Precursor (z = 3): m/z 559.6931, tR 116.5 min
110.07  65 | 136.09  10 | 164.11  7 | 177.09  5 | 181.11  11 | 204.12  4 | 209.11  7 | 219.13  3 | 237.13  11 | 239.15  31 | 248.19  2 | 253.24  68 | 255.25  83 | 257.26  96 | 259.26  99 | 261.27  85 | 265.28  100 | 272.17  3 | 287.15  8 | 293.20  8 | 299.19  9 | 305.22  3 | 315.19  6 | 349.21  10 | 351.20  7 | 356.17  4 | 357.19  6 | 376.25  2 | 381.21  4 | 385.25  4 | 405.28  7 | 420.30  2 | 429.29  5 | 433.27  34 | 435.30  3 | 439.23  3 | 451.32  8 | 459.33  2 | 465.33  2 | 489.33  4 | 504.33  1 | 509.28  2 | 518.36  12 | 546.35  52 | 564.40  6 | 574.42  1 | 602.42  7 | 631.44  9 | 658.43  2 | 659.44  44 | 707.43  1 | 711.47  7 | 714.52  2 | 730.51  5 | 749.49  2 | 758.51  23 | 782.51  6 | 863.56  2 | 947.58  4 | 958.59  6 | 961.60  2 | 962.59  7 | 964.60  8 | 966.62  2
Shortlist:
  (tmtpro)-QLLVHAFIK(tmtpro) [0.99]
Precursor mass error: -3.6 ppm | Backbone bonds with an ion: 8 of 8 | Precursor neutral mass: 1676.057 Da | Order not shown by the fragments: none
Ion assignments:
110.07 imm. H
305.22 intact tag
356.17 HAF internal
405.28 a1
433.27 b1
451.32 y1
518.36 a2
546.35 b2
564.40 y2
631.44 a3
659.44 b3
711.47 y3
730.51 a4
758.51 b4
782.51 y4

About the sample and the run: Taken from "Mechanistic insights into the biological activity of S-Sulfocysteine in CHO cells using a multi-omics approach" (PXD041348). Source organism: Cricetulus griseus. The proteins had been digested by trypsin. MS used: timsTOF Pro.